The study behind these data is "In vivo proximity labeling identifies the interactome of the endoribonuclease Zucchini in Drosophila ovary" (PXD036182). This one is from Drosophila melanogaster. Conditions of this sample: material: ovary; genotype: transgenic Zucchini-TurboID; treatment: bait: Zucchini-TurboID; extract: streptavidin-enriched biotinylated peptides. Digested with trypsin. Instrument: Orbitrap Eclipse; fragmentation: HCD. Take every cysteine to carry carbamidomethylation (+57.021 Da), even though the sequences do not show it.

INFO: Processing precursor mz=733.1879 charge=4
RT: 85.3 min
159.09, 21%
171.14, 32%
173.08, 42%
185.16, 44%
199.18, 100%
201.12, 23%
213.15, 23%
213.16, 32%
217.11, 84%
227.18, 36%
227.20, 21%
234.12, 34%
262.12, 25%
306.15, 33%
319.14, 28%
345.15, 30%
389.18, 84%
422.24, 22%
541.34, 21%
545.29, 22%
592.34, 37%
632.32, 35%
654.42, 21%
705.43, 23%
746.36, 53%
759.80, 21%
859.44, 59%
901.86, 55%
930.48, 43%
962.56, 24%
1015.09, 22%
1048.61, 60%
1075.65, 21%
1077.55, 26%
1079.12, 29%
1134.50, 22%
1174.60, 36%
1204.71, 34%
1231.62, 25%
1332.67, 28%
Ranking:
1. LISAFIKQGSAQIQALGKLSGILGIFQK [good]
Mods: none | Cleavages seen: 8 of 27 | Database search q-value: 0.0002 | From protein: Exportin-2 (Cse1, Q9XZU1) | Organism: Drosophila melanogaster | Precursor neutral mass: 2928.722 Da | Order taken from the database: S3-K7, G9-K18, S20-I22, G24-I25, F26-K28
Peak identities: 199.18 (a2), 901.86 (y26 3+), 592.34 (y5), 227.18 (b2), 306.15 (internal SAF), 1079.12 (y21 2+), 962.56 (y9), 705.43 (y6), 1015.09 (y20 2+), 422.24 (y3), 1075.65 (y10)